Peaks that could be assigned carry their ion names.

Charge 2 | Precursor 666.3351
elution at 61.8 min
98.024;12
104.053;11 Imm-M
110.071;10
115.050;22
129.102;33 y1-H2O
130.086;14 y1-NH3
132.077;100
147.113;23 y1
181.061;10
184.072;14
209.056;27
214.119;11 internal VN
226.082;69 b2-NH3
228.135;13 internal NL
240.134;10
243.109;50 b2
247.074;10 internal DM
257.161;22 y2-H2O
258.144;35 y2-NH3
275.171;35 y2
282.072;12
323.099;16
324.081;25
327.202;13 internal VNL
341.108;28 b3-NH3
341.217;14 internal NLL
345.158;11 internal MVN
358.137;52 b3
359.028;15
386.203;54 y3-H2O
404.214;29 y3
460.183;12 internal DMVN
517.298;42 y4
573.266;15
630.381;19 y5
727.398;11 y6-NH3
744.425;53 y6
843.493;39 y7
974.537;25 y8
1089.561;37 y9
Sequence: NQDMVNLLEQK (near certain)
Mods: none
Elemental formula: C55H94N16O20S
Theoretical neutral mass: 1330.6551 Da
Precursor mass error: +0.4 ppm
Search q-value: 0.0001
Observed mass: 1330.656 Da
Stretches of unproven order: N1-Q2

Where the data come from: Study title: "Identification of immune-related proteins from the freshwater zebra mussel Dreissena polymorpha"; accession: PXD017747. The sample material stems from Dreissena polymorpha. The digest was prepared with trypsin. Which instrument? Q Exactive HF.